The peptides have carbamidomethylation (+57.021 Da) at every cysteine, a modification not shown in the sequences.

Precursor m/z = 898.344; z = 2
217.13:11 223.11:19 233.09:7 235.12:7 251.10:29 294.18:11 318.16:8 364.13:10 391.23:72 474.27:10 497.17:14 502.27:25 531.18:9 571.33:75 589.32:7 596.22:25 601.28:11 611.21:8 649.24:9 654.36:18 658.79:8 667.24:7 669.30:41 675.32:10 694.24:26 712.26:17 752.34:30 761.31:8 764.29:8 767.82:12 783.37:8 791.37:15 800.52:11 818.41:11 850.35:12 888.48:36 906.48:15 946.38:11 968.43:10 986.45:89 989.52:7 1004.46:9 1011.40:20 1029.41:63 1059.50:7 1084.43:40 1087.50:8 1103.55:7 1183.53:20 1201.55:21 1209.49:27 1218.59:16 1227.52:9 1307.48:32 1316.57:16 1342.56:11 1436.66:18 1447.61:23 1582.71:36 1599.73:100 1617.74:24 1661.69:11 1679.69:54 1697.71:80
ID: YSMDNTPHT[+79.9663]PT[+79.9663]PFK
Estimated probability: 99%
Mods: phosphorylation on T9 and phosphorylation on T11
Molecular formula: C73H108N18O29P2S
Matched intensity: 49%
Bond coverage: 8 of 13
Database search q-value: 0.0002
Source protein: Myb-related protein B (MYBL2, P10244)
Location: 510-523
Taxon: Homo sapiens
Fragment annotation: a2 = 223.11, b2-H2O = 233.09, int. PH = 235.12, b2 = 251.10, y2 = 294.18, b3-H2O = 364.13, y3 = 391.23, y4-H3PO4 = 474.27, b4 = 497.17, y5-H3PO4 = 571.33, y10-H3PO4^2 = 601.28, b5 = 611.21, y11-H3PO4^2 = 658.79, y5 = 669.30, b6 = 712.26, y6-H3PO4 = 752.34, y12-H2O^2 = 764.29, y13-H3PO4^2 = 767.82, b8 = 946.38, y8-H3PO4 = 986.45, b9-H3PO4 = 1029.41, y8 = 1084.43, y9-H3PO4 = 1087.50, y10-H3PO4 = 1201.55, b11-H3PO4 = 1307.48, y11-H3PO4 = 1316.57, y12-H3PO4 = 1447.61

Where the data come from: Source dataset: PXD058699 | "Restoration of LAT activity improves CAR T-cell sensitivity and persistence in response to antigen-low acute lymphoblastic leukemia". Organism: Homo sapiens. Protein cleavage by trypsin. The experiment used Q Exactive HF-X as its mass spectrometer. Where isotope peaks gave a fragment's charge, it was converted to its singly charged m/z.